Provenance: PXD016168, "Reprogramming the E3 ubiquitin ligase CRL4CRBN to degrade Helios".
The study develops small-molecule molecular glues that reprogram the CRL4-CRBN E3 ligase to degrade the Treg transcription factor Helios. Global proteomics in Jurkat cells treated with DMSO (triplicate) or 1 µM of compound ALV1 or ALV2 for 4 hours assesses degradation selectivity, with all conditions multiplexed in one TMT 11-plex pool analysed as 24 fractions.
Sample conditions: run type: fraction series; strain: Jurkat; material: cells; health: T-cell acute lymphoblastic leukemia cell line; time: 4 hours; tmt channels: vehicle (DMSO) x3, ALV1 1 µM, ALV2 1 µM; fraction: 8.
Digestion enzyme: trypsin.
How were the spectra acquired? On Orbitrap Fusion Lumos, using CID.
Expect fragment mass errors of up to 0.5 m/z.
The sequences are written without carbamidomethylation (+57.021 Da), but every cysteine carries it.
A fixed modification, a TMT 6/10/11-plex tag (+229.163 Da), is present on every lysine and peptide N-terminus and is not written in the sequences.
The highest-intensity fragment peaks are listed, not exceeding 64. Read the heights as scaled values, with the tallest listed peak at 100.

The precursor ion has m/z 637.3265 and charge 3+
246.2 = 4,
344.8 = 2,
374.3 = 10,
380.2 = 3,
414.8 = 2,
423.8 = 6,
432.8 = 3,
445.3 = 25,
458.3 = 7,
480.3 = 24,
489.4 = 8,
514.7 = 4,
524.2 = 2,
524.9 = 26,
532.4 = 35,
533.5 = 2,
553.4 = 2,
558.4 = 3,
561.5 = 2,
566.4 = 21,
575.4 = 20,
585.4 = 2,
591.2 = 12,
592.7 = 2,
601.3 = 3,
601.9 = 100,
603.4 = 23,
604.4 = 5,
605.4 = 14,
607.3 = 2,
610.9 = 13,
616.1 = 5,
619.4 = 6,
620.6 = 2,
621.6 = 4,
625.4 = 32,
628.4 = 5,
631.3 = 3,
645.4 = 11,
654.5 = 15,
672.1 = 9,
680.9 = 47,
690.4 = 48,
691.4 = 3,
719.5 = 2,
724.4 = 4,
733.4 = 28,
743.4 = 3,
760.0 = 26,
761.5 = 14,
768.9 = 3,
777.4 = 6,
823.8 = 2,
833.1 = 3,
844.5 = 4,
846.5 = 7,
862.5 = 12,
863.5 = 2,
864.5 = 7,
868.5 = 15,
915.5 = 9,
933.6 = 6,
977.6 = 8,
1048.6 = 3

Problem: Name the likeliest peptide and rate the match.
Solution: SCQTASIATASASAQAR
Estimated confidence: high
Other candidates: none found

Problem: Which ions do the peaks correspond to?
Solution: 601.9 (b10-H2O(2+)) | 690.4 (y7) | 680.9 (b12-H2O(2+)) | 532.4 (y5) | 733.4 (b13(2+)) | 524.9 (b8(2+)) | 760.0 (b14-H2O(2+)) | 445.3 (y4) | 603.4 (y6) | 566.4 (b9-H2O(2+)) | 575.4 (b9(2+)) | 868.5 (b16(2+)) | 654.5 (b11(2+)) | 761.5 (y8) | 605.4 (b3) | 610.9 (b10(2+)) | 862.5 (y9) | 374.3 (y3) | 915.5 (y10-H2O) | 977.6 (b7) | 864.5 (b6) | 846.5 (b6-H2O) | 777.4 (b5) | 933.6 (y10) | 604.4 (y6 13C) | 844.5 (y9-H2O) | 724.4 (b13-H2O(2+)) | 246.2 (y2) | 768.9 (b14(2+)) | 558.4 (y12-H2O(2+)) | 743.4 (y8-H2O) | 1048.6 (b8) | 691.4 (y7 13C) | 833.1 (b15(2+)) | 585.4 (y6-H2O) | 533.5 (y5 13C) | 863.5 (y9 13C)